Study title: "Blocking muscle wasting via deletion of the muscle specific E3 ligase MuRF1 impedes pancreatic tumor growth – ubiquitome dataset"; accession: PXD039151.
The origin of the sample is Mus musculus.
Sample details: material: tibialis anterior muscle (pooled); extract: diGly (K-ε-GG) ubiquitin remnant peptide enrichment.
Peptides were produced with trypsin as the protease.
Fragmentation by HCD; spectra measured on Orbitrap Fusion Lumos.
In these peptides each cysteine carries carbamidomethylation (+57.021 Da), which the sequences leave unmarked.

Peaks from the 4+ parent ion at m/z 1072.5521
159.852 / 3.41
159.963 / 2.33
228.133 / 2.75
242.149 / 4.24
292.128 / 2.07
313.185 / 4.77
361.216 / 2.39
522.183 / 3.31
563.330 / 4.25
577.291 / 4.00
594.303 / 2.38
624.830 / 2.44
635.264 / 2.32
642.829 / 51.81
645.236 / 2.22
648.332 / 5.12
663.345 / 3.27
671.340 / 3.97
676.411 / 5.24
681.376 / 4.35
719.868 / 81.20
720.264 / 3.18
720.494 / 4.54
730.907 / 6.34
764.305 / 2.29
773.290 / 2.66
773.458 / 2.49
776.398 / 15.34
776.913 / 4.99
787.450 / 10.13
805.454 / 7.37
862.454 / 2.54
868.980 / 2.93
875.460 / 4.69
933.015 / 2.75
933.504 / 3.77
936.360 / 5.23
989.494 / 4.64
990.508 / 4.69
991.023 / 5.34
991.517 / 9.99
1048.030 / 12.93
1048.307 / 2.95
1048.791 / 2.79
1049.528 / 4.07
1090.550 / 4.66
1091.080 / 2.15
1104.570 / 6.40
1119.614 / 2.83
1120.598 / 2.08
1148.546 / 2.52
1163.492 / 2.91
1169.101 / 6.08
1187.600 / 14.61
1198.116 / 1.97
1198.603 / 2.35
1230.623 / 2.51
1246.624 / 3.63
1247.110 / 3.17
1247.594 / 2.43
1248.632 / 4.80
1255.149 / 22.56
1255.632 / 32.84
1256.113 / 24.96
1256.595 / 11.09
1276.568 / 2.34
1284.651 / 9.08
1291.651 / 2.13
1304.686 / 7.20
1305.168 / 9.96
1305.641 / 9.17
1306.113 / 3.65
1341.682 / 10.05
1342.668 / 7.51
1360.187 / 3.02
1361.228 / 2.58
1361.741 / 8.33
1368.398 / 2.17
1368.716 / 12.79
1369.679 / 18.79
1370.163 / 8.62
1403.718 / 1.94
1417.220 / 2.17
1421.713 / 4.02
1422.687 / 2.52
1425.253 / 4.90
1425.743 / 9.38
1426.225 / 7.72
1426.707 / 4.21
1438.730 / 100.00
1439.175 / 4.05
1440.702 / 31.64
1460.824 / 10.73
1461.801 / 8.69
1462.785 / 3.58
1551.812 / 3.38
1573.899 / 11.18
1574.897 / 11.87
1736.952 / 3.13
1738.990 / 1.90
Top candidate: LQAIHLEGEKEIVIYQDDLEGDVQIPGPPTNVQASEVSR
Certainty: confident, 99%
Other possibilities: none in contention
Modifications: none
Explained intensity: 61%
Species: Mus musculus
Residues the ladder does not order: L1-Q2, I4-H5, G8-E9, G21-Q24, S35-E36, S38-R39
Peak assignments: 228.133 -> int(VQ), 242.149 -> b_2, 292.128 -> int(YQ), 313.185 -> b_3, 361.216 -> y_3, 522.183 -> int(YQDD), 563.330 -> b_5, 577.291 -> y_5, 594.303 -> y_11^2, 624.830 -> b_11^2, 642.829 -> y_12^2, 648.332 -> y_6, 671.340 -> y_13^2, 676.411 -> b_6, 681.376 -> b_12^2, 719.868 -> y_14^2, 730.907 -> b_13^2, 776.398 -> y_7, 787.450 -> b_14^2, 805.454 -> b_7, 868.980 -> b_15^2, 875.460 -> y_8, 933.015 -> b_16^2, 989.494 -> y_9, 990.508 -> b_17^2, 991.517 -> b_9, 1048.030 -> b_18^2, 1090.550 -> y_10, 1104.570 -> b_19^2, 1119.614 -> b_10, 1169.101 -> b_20^2, 1187.600 -> y_11, 1246.624 -> b_22-NH3^2, 1284.651 -> y_12, 1341.682 -> y_13, 1342.668 -> b_37^3, 1360.187 -> b_24-NH3^2, 1361.741 -> b_12, 1421.713 -> y_14-NH3, 1425.253 -> b_25^2, 1425.743 -> b_25^2+i, 1438.730 -> y_14, 1460.824 -> b_13, 1551.812 -> y_15, 1573.899 -> b_14, 1574.897 -> b_14+i, 1736.952 -> b_15